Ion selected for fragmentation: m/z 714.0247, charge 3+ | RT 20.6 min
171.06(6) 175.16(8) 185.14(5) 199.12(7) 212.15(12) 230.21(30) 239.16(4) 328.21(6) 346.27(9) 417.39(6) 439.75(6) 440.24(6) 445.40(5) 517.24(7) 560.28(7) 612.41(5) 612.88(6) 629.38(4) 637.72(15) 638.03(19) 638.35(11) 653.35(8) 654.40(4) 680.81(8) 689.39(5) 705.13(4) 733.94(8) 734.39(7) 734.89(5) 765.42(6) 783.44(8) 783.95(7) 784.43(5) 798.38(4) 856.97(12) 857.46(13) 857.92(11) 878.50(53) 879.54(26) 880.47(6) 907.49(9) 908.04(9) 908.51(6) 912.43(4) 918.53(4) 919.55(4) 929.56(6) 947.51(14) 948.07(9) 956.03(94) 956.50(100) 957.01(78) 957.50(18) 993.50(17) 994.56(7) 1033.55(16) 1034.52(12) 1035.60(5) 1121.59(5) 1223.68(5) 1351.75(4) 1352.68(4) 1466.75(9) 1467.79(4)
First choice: TKPTFVDETKDPQSYIDR
Certainty: secure, 99%
Not ruled out: none found
Modified residues: none
Molecular formula: C94H146N24O33
Theoretical neutral mass: 2139.0484 Da
Precursor error: +1.8 ppm
Matched intensity: 42%
Neutral mass: 2139.052 Da
Peak labels:
171.06(6)(unassigned) 175.16(8)(y1) 185.14(5)(unassigned) 199.12(7)(unassigned) 212.15(12)(b2-H2O) 230.21(30)(b2) 239.16(4)(unassigned) 328.21(6)(unassigned) 346.27(9)(unassigned) 417.39(6)(unassigned) 439.75(6)(y7++) 440.24(6)(unassigned) 445.40(5)(unassigned) 517.24(7)(unassigned) 560.28(7)(unassigned) 612.41(5)(unassigned) 612.88(6)(unassigned) 629.38(4)(unassigned) 637.72(15)(unassigned) 638.03(19)(y16+++) 638.35(11)(unassigned) 653.35(8)(y5) 654.40(4)(y5 iso1) 680.81(8)(unassigned) 689.39(5)(unassigned) 705.13(4)(unassigned) 733.94(8)(y12++) 734.39(7)(unassigned) 734.89(5)(unassigned) 765.42(6)(unassigned) 783.44(8)(y13++) 783.95(7)(unassigned) 784.43(5)(unassigned) 798.38(4)(unassigned) 856.97(12)(y14++) 857.46(13)(unassigned) 857.92(11)(unassigned) 878.50(53)(y7) 879.54(26)(y7 iso1) 880.47(6)(unassigned) 907.49(9)(y15++) 908.04(9)(unassigned) 908.51(6)(unassigned) 912.43(4)(unassigned) 918.53(4)(b8) 919.55(4)(unassigned) 929.56(6)(unassigned) 947.51(14)(unassigned) 948.07(9)(unassigned) 956.03(94)(y16++) 956.50(100)(unassigned) 957.01(78)(unassigned) 957.50(18)(unassigned) 993.50(17)(y8) 994.56(7)(y8 iso1) 1033.55(16)(unassigned) 1034.52(12)(unassigned) 1035.60(5)(unassigned) 1121.59(5)(y9) 1223.68(5)(unassigned) 1351.75(4)(y11) 1352.68(4)(y11 iso1) 1466.75(9)(y12) 1467.79(4)(y12 iso1)

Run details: Sampled organism(s): Nitrosopumilus maritimus SCM1. Recorded for this sample: strain: SCM1; material: whole cells; medium: trace metal clean medium with 1 mM ammonia. Cleaved with trypsin. These spectra were measured on Orbitrap Fusion. Fragment masses are of low resolution, good to about 0.5 m/z.